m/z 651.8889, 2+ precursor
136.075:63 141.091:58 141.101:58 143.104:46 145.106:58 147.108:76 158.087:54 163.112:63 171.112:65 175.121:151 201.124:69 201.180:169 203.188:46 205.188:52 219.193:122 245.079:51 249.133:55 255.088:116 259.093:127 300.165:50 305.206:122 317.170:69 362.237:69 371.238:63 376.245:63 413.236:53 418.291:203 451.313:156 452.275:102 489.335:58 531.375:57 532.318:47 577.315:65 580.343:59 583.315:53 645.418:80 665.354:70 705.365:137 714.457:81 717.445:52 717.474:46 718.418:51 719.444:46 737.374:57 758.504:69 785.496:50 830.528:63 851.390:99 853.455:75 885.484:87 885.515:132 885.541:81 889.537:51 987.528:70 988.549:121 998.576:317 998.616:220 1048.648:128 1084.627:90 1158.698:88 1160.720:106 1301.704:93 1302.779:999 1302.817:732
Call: [iTRAQ8plex]-LGELLQVAR
How sure: fairly confident, 90%
PTMs: an iTRAQ 8-plex tag on the N-terminus
Cleavages seen: 4 of 8
Neutral mass: 1301.763 Da
Labelled peaks:
175.121: y1
717.445: b4
830.528: b5
885.515: y8
1302.817: parent

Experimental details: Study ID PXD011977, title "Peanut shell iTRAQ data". The material is from Arachis hypogaea. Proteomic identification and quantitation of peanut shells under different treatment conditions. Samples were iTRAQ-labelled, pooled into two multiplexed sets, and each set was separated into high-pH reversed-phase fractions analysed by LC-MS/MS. Sample details: run type: fraction series; material: shell; extract: high-pH reversed-phase peptide fraction; itraq channels: mixed treatment conditions. Peptides were produced with trypsin as the protease. Acquisition instrument: TripleTOF 5600.